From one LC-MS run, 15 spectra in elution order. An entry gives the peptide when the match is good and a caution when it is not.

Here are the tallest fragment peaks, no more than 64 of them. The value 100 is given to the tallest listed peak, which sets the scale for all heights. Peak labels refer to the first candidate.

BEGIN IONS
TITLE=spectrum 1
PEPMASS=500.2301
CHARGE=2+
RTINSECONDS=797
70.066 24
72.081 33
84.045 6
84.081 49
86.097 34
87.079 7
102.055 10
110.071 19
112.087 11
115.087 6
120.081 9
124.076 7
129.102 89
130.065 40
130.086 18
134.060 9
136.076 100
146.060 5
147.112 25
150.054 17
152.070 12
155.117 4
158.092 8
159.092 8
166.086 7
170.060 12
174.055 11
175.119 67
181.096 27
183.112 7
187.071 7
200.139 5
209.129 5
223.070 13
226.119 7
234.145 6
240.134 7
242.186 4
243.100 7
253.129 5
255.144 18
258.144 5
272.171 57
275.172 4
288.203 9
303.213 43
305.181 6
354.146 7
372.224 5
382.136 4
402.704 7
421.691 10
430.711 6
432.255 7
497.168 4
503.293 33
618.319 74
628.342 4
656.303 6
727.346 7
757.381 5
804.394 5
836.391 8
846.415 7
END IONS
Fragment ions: 84.045: E-H2O immonium, 84.081: K-NH3 immonium, 102.055: E immonium, 112.087: R-NH3 immonium, 136.076: Y immonium, 158.092: y1-NH3, 159.092: W immonium, 175.119: y1, 303.213: y2, 354.146: a2, 382.136: b2, 432.255: y3, 497.168: b3, 503.293: y4, 618.319: y5, 836.391: y6
Interpretation: YW(diox)DAEKR
How sure: 80%
Not ruled out: none found
Measured neutral mass: 998.446 Da

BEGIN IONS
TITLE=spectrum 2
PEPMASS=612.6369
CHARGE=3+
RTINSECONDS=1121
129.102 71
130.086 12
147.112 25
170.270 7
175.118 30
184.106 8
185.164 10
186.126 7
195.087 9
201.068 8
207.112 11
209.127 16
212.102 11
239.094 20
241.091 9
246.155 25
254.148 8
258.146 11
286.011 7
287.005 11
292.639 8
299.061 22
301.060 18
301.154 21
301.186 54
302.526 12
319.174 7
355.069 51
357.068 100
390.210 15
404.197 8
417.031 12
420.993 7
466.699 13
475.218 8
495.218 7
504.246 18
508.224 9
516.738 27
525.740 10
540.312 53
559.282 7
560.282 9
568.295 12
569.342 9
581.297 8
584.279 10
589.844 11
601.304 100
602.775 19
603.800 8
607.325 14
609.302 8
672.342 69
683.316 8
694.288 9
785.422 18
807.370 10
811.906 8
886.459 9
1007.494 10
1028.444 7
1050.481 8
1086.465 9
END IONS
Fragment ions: 175.118: y1, 292.639: y6-NH3²⁺, 301.154: y6²⁺, 319.174: y3, 390.210: y4, 466.699: b7-NH3²⁺, 475.218: b7²⁺, 504.246: y5, 516.738: b8-H2O²⁺, 525.740: b8²⁺, 584.279: y6-NH3, 601.304: y6, 607.325: b5, 672.342: y7, 683.316: y12²⁺, 785.422: y8, 886.459: y9, 1050.481: b8
Interpretation: KNNIHC(nem)NTIAPNAGSR isolated at M+1
How sure: 99%
Not ruled out: none found
PTMs: N-ethylmaleimide on C6
Explained intensity: 33%
Protein: Peroxisomal multifunctional enzyme type 2 (Hsd17b4, P97852)
Taxon: Rattus norvegicus
Measured neutral mass: 1834.889 Da (M+1 peak)

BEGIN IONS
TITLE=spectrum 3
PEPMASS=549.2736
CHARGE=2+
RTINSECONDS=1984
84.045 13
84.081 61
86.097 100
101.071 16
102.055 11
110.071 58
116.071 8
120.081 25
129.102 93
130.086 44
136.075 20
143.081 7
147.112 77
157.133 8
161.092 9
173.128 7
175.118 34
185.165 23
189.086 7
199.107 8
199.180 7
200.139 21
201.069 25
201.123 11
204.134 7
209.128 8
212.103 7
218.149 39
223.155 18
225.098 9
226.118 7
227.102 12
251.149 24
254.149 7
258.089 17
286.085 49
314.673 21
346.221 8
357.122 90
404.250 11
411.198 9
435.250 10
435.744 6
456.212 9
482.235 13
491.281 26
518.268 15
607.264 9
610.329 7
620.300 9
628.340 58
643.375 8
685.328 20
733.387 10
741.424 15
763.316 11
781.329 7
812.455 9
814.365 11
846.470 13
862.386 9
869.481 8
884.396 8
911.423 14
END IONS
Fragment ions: 84.081: K-NH3 immonium, 86.097: L/I immonium, 110.071: H immonium, 129.102: y1-H2O, 130.086: y1-NH3, 147.112: y1, 200.139: y2-H2O, 201.069: a1, 201.123: y2-NH3, 218.149: y2, 223.155: int. IH-CO, 225.098: int. HS, 251.149: int. IH, 258.089: a2, 286.085: b2, 314.673: y6²⁺, 357.122: b3, 404.250: y4, 411.198: int. HSSV, 491.281: y5, 607.264: b5, 610.329: y6-H2O, 628.340: y6, 741.424: y7, 763.316: b7-H2O, 781.329: b7, 812.455: y8, 862.386: b8-H2O, 869.481: y9
Interpretation: C(nem)GAIHSSVAK
How sure: 99%
Not ruled out: none found
PTMs: N-ethylmaleimide on C1
Explained intensity: 70%
Measured neutral mass: 1096.533 Da
Specificity: one end was not made by the enzyme

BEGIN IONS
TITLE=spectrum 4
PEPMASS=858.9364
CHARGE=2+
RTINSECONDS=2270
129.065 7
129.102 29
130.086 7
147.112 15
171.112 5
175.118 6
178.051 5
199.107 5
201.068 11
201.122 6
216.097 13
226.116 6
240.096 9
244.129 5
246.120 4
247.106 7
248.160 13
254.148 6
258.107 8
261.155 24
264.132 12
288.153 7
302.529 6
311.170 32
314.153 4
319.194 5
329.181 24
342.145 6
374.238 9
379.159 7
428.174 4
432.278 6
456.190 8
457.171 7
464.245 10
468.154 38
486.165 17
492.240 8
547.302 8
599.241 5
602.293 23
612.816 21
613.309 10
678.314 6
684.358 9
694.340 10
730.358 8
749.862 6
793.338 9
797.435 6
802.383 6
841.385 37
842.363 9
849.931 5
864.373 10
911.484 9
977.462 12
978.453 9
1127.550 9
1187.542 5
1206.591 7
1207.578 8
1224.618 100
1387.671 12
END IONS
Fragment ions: 129.102: y1-H2O, 130.086: y1-NH3, 147.112: y1, 201.122: b2, 216.097: int. SQ, 248.160: y2, 311.170: b3-H2O, 329.181: b3, 379.159: int. SQY, 428.174: int. PSEN, 432.278: y4, 464.245: a4, 492.240: b4, 547.302: y5, 612.816: y11²⁺, 678.314: b12²⁺, 684.358: y6, 694.340: y12²⁺, 749.862: y13-NH3²⁺, 797.435: y7, 849.931: precursor-NH3²⁺, 911.484: y8, 1127.550: y10, 1206.591: y11-H2O, 1207.578: y11-NH3, 1224.618: y11, 1387.671: y12
Interpretation: LSQYPSENLHDAITK isolated at M+1
How sure: 99%
Not ruled out: none found
PTMs: none
Explained intensity: 51%
Measured neutral mass: 1715.858 Da (M+1 peak)

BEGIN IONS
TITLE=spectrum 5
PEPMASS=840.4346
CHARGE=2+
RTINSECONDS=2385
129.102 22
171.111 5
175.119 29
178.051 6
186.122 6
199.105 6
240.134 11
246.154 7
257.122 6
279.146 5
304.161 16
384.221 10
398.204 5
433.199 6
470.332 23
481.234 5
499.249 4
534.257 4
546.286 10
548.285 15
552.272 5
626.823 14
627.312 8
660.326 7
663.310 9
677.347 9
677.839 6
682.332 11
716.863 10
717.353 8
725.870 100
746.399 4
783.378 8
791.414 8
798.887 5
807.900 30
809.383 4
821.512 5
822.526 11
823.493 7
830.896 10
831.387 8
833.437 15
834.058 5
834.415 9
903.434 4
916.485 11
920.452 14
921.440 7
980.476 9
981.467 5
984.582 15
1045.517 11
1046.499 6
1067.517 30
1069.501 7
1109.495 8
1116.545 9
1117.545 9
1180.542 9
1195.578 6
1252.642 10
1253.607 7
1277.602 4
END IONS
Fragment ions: 171.111: int. PT-CO, 175.119: y1, 186.122: int. GK, 199.105: int. PT, 304.161: y2, 384.221: int. PTGK, 534.257: y8²⁺, 548.285: y4, 626.823: y10²⁺, 663.310: y5, 677.347: y11²⁺, 716.863: y12-H2O²⁺, 717.353: y12-NH3²⁺, 725.870: y12²⁺, 783.378: y13²⁺, 791.414: y6, 903.434: y7-NH3, 920.452: y7, 1067.517: y8, 1252.642: y10
Interpretation: LDPTGKFEKDMIER isolated at M+1
How sure: 99%
Not ruled out: none found
PTMs: none
Explained intensity: 45%
Protein: 2,4-dienoyl-CoA reductase [(3E)-enoyl-CoA-producing], mitochondrial (Decr1, Q64591)
Taxon: Rattus norvegicus
Measured neutral mass: 1678.855 Da (M+1 peak)

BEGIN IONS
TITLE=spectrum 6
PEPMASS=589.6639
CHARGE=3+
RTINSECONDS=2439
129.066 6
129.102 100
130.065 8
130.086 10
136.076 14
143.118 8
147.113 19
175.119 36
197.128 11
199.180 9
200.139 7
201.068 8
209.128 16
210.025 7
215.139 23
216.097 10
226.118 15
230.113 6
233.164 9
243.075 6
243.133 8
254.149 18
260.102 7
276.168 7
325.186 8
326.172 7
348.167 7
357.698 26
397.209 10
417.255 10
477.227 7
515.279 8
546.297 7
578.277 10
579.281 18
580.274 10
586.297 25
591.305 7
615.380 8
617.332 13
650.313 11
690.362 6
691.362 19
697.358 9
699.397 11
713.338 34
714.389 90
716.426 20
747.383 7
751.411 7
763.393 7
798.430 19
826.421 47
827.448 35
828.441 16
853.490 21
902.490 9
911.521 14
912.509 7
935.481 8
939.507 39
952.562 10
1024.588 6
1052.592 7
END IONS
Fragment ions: 129.102: y1-H2O, 130.086: y1-NH3, 147.113: y1, 348.167: b6-H2O²⁺, 357.698: y6²⁺, 417.255: y3, 546.297: y4, 617.332: y5, 697.358: y6-NH3, 713.338: b6, 714.389: y6, 798.430: a7, 826.421: b7, 939.507: b8, 1024.588: a9, 1052.592: b9
Interpretation: RAGVTC(nem)IILPAENRK isolated at M+1
How sure: 99%
Not ruled out: none found
PTMs: N-ethylmaleimide on C6
Explained intensity: 44%
Protein: Lon protease homolog, mitochondrial (Lonp1, Q924S5)
Taxon: Rattus norvegicus
Measured neutral mass: 1765.970 Da (M+1 peak)

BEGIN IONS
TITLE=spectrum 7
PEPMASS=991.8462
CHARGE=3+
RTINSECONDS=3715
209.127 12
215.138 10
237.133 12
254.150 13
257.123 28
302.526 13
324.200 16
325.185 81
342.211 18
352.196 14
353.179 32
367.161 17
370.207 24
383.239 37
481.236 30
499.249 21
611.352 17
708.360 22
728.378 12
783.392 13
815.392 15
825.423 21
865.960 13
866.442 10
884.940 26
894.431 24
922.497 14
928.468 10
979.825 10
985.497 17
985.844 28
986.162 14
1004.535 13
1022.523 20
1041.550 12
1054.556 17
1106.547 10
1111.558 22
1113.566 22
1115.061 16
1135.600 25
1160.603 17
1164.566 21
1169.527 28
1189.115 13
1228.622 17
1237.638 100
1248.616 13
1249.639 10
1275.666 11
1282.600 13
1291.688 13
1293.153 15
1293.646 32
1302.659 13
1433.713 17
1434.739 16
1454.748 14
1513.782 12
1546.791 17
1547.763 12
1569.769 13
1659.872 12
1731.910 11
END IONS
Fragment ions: 237.133: int. HV, 257.123: b3, 342.211: a4, 352.196: b4-H2O, 353.179: b4-NH3, 367.161: int. PGPD, 370.207: b4, 383.239: y3, 481.236: b5-H2O, 499.249: b5, 611.352: y5, 708.360: y6-H2O, 783.392: y7, 865.960: y16²⁺, 922.497: y17²⁺, 985.497: precursor-H2O³⁺, 985.844: precursor-NH3³⁺, 1022.523: y9-H2O, 1054.556: y19²⁺, 1111.558: y10, 1115.061: b22-H2O²⁺, 1160.603: y21²⁺, 1189.115: y22²⁺, 1228.622: y23-H2O²⁺, 1237.638: y23²⁺, 1248.616: y11, 1293.153: y24-H2O²⁺, 1293.646: y24-NH3²⁺, 1302.659: y12-NH3, 1433.713: y13, 1546.791: y14, 1659.872: y15
Interpretation: QAGIEPGPDTYLALLNAHAEKGDIDHVK isolated at M+1
How sure: 99%
Not ruled out: none found
PTMs: none
Explained intensity: 56%
Protein: Leucine-rich PPR motif-containing protein, mitochondrial (Lrpprc, Q5SGE0)
Taxon: Rattus norvegicus
Measured neutral mass: 2972.517 Da (M+1 peak)

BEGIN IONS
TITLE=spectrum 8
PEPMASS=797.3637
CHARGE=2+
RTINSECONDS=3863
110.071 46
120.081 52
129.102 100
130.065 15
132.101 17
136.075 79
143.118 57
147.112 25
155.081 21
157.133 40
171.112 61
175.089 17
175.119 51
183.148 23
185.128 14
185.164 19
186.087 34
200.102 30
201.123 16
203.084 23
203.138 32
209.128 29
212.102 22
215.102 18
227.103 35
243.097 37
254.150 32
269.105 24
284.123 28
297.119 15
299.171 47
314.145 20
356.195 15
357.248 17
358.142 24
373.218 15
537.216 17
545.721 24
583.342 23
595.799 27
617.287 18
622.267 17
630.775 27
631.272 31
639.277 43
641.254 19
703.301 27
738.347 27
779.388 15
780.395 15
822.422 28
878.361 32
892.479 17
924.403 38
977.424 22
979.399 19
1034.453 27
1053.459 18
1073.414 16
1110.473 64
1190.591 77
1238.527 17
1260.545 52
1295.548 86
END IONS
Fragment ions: 132.101: y1, 143.118: a2, 171.112: b2, 185.128: y2-H2O, 203.138: y2, 254.150: int. VGP, 284.123: int. GPE, 299.171: b3, 314.145: int. QGQ, 356.195: b4, 358.142: int. PEM, 617.287: y6, 878.361: b9, 924.403: y9, 977.424: b10, 1034.453: b11, 1053.459: y10, 1110.473: y11, 1238.527: y12, 1260.545: b13, 1295.548: y13
Interpretation: VAQGQGEGEVGPEMAL and a sodium ion in place of a proton (+21.982 Da), position not fixed by the fragments
How sure: 90%
Not ruled out: none found
Protein: NADH dehydrogenase [ubiquinone] 1 beta subcomplex subunit 7 (Ndufb7, D3ZLT1)
Taxon: Rattus norvegicus
Measured neutral mass: 1592.713 Da

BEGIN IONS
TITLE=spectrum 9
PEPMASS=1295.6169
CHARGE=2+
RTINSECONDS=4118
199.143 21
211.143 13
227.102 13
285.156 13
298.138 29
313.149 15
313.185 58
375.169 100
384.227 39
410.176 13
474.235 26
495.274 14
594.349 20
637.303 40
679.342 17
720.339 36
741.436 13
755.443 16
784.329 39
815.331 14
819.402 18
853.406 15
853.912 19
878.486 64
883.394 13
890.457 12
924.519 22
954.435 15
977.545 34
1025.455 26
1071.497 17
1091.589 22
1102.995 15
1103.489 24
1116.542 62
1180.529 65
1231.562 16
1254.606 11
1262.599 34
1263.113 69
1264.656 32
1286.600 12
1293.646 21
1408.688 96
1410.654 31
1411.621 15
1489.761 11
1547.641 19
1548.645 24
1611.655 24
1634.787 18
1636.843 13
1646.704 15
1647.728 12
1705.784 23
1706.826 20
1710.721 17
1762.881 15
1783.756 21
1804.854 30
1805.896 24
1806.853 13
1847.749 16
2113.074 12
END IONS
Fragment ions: 199.143: b2, 211.143: int. PI, 227.102: int. PE, 285.156: int. VNA, 298.138: int. PEA, 313.185: b3, 375.169: y2, 384.227: b4, 474.235: y3, 594.349: b6, 637.303: y4, 741.436: b7, 784.329: y5, 819.402: y6-CH4SO, 853.406: b16²⁺, 853.912: b16²⁺ M+1, 878.486: b8, 883.394: y6, 954.435: y7, 977.545: b9, 1091.589: b10, 1102.995: y18²⁺, 1103.489: y18²⁺ M+1, 1180.529: y9, 1231.562: y10-CH4SO, 1262.599: precursor-CH4SO²⁺, 1293.646: b12, 1408.688: b13, 1611.655: y13, 1634.787: b15, 1705.784: b16, 1710.721: y14, 1804.854: b17, 1847.749: y15
Interpretation: VVNAPIFHVNSDDPEAVM(ox)YVC(nem)K isolated at M+2
How sure: 99%
Not ruled out: none found
PTMs: oxidation on M18 and N-ethylmaleimide on C21
Explained intensity: 62%
Protein: 2-oxoglutarate dehydrogenase complex component E1 (Ogdh, Q5XI78)
Taxon: Rattus norvegicus
Measured neutral mass: 2589.219 Da (M+2 peak)

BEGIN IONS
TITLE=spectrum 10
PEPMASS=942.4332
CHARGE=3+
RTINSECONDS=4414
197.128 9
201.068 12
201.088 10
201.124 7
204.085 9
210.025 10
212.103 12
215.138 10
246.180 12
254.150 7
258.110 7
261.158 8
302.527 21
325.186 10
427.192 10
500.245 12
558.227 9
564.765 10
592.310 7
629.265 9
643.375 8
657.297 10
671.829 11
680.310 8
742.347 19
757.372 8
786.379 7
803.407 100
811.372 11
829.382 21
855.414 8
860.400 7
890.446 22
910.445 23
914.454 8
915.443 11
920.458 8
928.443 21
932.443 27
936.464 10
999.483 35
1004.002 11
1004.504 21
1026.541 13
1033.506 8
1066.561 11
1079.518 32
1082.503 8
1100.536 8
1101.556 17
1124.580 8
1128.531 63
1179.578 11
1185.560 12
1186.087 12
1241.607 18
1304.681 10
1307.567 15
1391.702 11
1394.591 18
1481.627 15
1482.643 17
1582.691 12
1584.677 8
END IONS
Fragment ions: 197.128: int. IT-H2O, 201.124: int. LS, 212.103: int. PN, 215.138: int. IT, 246.180: y2, 427.192: int. PNSQ, 500.245: b9²⁺, 558.227: int. YHEQ, 564.765: b10²⁺, 592.310: y5, 629.265: b5, 657.297: int. PNSQMV, 671.829: b12²⁺, 742.347: b6, 786.379: y7-NH3, 803.407: y7, 811.372: b7-H2O, 829.382: b7, 910.445: b8-H2O, 928.443: b8, 932.443: y8, 999.483: b9, 1079.518: y9, 1100.536: a10, 1128.531: b10, 1241.607: b11, 1307.567: y10, 1394.591: y11, 1481.627: y12, 1482.643: y12 M+1, 1582.691: y13
Interpretation: AYHEQLSVAEITSSC(nem)FEPNSQMVK isolated at M+2
How sure: 99%
Not ruled out: none found
PTMs: N-ethylmaleimide on C15
Explained intensity: 62%
Measured neutral mass: 2824.278 Da (M+2 peak)

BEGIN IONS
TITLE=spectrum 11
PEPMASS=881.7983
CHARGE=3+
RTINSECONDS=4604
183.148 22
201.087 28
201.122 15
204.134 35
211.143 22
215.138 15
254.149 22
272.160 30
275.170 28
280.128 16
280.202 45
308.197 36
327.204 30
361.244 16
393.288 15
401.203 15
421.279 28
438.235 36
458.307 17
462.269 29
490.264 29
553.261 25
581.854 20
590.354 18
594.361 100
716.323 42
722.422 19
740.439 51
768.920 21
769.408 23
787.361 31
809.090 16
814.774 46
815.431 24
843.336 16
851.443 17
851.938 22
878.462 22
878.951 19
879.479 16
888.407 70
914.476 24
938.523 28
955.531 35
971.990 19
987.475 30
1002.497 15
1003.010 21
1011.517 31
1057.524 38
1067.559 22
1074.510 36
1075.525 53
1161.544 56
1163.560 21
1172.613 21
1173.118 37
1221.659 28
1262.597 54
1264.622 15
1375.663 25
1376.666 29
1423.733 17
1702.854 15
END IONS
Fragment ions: 201.087: b2, 204.134: y2, 254.149: int. VTA-H2O, 272.160: int. VTA, 275.170: y3, 280.128: b3-H2O, 308.197: int. PPI, 327.204: int. PTK, 421.279: int. PPII, 438.235: y4, 490.264: b5-H2O, 553.261: y5, 716.323: y6, 787.361: y7, 851.443: y16²⁺, 851.938: y16²⁺ M+1, 888.407: y8, 987.475: y9, 1002.497: y19-NH3²⁺, 1067.559: y20²⁺, 1074.510: y10, 1161.544: y11, 1172.613: y22²⁺, 1173.118: y22²⁺ M+1, 1262.597: y12, 1375.663: y13, 1376.666: y13 M+1
Interpretation: EAPPIIFATPTKLTSSVTAYDYAGK isolated at M+2
How sure: 99%
Not ruled out: none found
PTMs: none
Explained intensity: 47%
Measured neutral mass: 2642.373 Da (M+2 peak)

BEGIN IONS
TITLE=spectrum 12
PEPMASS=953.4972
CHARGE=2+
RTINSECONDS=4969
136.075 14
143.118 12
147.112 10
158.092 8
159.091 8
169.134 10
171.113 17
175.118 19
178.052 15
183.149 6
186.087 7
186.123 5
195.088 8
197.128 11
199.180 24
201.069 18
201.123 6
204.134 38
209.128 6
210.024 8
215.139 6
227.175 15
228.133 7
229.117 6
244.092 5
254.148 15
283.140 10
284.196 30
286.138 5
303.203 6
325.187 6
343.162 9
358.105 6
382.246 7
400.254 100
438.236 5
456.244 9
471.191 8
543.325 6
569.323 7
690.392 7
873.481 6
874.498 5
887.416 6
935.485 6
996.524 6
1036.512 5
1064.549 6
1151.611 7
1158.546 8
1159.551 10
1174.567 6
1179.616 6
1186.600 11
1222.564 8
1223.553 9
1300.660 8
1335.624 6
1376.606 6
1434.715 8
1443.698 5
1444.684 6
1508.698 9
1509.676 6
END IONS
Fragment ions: 136.075: Y immonium, 147.112: y1, 186.123: y2-H2O, 199.180: a2, 204.134: y2, 227.175: b2, 228.133: int. GLG, 254.148: int. PVG, 284.196: b3, 286.138: int. LGD, 303.203: y3, 343.162: int. GLGD, 382.246: y4-H2O, 400.254: y4, 569.323: b6, 873.481: y9-CH4SO, 1222.564: y11, 1443.698: y14-CH4SO
Interpretation: ILGLGDLGC(nem)YGM(ox)GIPVGK isolated at M+2
How sure: 90%
Not ruled out: none found
PTMs: N-ethylmaleimide on C9 and oxidation on M12
Explained intensity: 46%
Measured neutral mass: 1904.980 Da (M+2 peak)

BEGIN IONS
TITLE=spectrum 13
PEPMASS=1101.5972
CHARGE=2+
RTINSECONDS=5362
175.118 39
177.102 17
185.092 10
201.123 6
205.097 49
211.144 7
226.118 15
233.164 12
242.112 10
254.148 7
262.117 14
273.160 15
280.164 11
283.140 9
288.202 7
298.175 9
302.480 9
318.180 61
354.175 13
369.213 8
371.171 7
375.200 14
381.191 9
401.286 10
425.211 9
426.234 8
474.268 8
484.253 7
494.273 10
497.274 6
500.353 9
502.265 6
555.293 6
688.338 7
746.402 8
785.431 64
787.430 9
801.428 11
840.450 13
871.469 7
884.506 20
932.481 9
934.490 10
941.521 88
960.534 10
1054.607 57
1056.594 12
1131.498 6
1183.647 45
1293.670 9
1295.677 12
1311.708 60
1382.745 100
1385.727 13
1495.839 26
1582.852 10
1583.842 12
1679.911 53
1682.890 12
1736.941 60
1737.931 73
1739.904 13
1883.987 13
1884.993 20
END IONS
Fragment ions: 175.118: y1, 177.102: a2, 185.092: int. PS, 201.123: int. SL, 205.097: b2, 242.112: int. GPS, 280.164: int. PSL-H2O, 288.202: y2, 298.175: int. PSL, 318.180: b3, 369.213: int. PSLA, 401.286: y3, 497.274: int. PSLAQ, 500.353: y4, 688.338: b7-H2O, 785.431: y6, 801.428: b8-H2O, 840.450: y15²⁺, 884.506: y7, 941.521: y8, 1054.607: y9, 1183.647: y10, 1311.708: y11, 1382.745: y12, 1495.839: y13, 1582.852: y14, 1679.911: y15, 1736.941: y16, 1737.931: y16 M+1, 1883.987: y17, 1884.993: y17 M+1
Interpretation: GFLFGPSLAQELGVGC(nem)VLIR isolated at M+1
How sure: 99%
Not ruled out: none found
PTMs: N-ethylmaleimide on C16
Explained intensity: 75%
Measured neutral mass: 2201.180 Da (M+1 peak)

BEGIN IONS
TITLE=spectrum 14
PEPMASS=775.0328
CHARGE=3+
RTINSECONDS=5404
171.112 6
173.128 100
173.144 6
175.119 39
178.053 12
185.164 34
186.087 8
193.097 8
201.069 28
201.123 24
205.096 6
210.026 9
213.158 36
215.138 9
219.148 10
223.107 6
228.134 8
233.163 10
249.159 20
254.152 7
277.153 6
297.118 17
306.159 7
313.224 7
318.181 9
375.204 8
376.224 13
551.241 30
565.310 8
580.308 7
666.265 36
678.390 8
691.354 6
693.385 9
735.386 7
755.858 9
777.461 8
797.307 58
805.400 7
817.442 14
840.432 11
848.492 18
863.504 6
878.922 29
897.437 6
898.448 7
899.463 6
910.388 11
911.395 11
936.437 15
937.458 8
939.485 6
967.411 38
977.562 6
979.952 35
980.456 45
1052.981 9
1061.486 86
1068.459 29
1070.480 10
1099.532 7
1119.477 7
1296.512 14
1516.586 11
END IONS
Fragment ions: 175.119: y1, 185.164: a2, 213.158: b2, 306.159: y2, 318.181: int. IGF, 375.204: int. GFLG, 376.224: b3, 551.241: y4, 666.265: y5, 693.385: b6, 797.307: y6, 863.504: b8, 910.388: y7, 911.395: y7 M+1, 967.411: y8, 1068.459: y9, 1296.512: y10, 1516.586: y12
Interpretation: LVYIGFLGYC(nem)TGLMDNMMR isolated at M+1
How sure: 99%
Not ruled out: none found
PTMs: N-ethylmaleimide on C10
Explained intensity: 37%
Protein: NADH dehydrogenase [ubiquinone] 1 subunit C2 (Ndufc2, A6I691)
Taxon: Rattus norvegicus
Measured neutral mass: 2322.077 Da (M+1 peak)

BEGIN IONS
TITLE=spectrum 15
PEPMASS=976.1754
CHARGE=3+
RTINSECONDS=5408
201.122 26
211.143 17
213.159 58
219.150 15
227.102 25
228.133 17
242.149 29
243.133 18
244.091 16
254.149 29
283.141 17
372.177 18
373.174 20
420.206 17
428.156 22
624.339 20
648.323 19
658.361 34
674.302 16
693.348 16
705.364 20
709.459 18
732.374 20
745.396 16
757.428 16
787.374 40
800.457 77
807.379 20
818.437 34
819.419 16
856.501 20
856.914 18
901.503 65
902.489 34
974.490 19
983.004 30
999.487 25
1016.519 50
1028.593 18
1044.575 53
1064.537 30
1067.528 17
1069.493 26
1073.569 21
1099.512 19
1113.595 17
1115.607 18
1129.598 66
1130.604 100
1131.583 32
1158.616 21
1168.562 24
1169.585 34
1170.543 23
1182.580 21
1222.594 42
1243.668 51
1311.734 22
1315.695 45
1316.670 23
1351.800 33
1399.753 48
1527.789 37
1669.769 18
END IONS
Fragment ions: 219.150: a2, 420.206: y4, 428.156: int. C(nem)AQ, 658.361: y13²⁺, 674.302: b5, 787.374: b6, 800.457: y8, 901.503: y9, 999.487: y10-NH3, 1016.519: y10, 1069.493: b9, 1129.598: y11, 1130.604: y11 M+1, 1168.562: b10, 1315.695: y13
Interpretation: FVC(nem)AQLPNAVLESISVIDTPGILSGEK isolated at M+1
How sure: 85%
Not ruled out: none found
PTMs: N-ethylmaleimide on C3
Explained intensity: 34%
Protein: EH domain-containing protein 3 (Ehd3, Q8R491)
Taxon: Rattus norvegicus
Measured neutral mass: 2925.504 Da (M+1 peak)

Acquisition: Taxon: Rattus norvegicus. Mitochondria isolated from perfused hearts; proteins briefly run into SDS-PAGE, single band excised, trypsin digested; label-free LC-MS/MS on Q Exactive HF. The protein sample was treated with trypsin for digestion. Acquisition was done on Q Exactive HF.